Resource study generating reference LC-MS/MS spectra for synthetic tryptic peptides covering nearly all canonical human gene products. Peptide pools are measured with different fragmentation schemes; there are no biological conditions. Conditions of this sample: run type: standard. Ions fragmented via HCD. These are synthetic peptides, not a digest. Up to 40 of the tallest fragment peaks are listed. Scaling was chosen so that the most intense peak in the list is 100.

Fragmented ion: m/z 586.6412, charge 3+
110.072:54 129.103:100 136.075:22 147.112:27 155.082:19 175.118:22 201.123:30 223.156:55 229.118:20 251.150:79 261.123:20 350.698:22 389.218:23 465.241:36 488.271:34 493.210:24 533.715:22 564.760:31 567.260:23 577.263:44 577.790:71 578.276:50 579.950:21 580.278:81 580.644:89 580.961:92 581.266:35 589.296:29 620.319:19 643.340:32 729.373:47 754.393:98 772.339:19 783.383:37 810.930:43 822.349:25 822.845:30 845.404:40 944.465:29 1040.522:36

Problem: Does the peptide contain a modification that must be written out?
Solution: Yes, this peptide carries carbamidomethylation on C12.

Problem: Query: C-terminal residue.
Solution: Arginine (R)

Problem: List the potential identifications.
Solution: {"HITTKHSGLYVC[Carbamidomethyl]SVR": "confident"}

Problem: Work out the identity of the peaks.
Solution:
- immonium H, 110.072
- immonium Y, 136.075
- y1, 175.118
- a2, 223.156
- b2, 251.150
- b6-H2O++, 350.698
- b9++, 488.271
- parent-H2O+++, 580.644
- parent-NH3+++, 580.961
- y10++, 589.296
- y5, 620.319
- y13++, 754.393
- y6, 783.383
- y14++, 810.930
- y9, 1040.522

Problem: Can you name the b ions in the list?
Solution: b2 and b9.

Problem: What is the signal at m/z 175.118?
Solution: That peak, m/z 175.118, is y1: the last residue (R), charge 1+.

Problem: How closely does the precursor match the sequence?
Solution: We calculate m/z 586.6420, so the error is -1.4 ppm.

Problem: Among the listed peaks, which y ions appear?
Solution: y1, y5, y6, y9, y10, y13 and y14.